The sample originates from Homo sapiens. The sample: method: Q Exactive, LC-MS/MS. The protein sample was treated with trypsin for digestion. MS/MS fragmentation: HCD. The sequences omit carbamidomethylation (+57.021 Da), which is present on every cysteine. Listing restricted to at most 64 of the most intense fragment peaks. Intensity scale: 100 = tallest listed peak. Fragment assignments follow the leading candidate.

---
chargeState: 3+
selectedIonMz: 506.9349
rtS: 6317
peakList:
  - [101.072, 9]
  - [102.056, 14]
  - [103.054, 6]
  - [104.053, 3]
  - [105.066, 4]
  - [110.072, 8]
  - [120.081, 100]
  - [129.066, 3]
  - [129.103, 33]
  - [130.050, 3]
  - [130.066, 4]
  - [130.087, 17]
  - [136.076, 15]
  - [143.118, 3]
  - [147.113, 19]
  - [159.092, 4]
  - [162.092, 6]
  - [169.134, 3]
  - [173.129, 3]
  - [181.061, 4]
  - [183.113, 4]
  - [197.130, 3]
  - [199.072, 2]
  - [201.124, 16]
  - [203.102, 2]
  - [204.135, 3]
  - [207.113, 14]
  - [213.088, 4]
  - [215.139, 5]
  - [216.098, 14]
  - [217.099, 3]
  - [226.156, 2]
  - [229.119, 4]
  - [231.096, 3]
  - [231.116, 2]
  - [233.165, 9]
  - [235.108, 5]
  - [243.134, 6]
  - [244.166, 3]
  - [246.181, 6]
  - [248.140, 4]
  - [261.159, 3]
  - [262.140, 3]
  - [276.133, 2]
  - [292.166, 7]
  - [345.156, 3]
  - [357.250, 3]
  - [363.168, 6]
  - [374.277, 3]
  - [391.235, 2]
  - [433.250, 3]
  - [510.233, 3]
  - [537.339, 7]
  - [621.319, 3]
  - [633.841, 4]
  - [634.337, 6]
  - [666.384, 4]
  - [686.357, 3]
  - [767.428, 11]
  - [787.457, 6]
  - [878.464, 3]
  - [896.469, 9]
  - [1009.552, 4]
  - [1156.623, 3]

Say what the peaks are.
y(1)+ at 147.11; y(2)+ at 246.18; y(3)+ at 374.28; y(4)+ at 537.34; y(5)+ at 666.38; y(6)+ at 767.43; y(7)+ at 896.47; y(8)+ at 1009.55; y(9)+ at 1156.62; y(11)++ at 686.36; b(2)+ at 235.11; b(3)+ at 363.17; b(4)+ at 510.23; y(1)-H2O+ at 129.10; y(1)-NH3+ at 130.09; y(3)-NH3+ at 357.25; y(7)-H2O+ at 878.46; y(10)-H2O++ at 633.84; y(10)-NH3++ at 634.34; b(2)-H2O+ at 217.10; b(3)-H2O+ at 345.16; a(2)+ at 207.11; internal-ET-CO at 203.10; internal-ET-H2O at 213.09; internal-LE-CO at 215.14; internal-SQ at 216.10; internal-ET at 231.10; internal-FL-CO at 233.17; internal-LE at 243.13; internal-QF-CO at 248.14; internal-FL at 261.16; internal-QF at 276.13; internal-YK at 292.17; internal-YKV at 391.24; imm. Q at 101.07; imm. E at 102.06; imm. F at 120.08; imm. Y at 136.08

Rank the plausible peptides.
* FSQFLETEYKVK (99%)

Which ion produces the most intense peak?
m/z 120.081 corresponds to imm. F, i.e. the immonium ion of phenylalanine.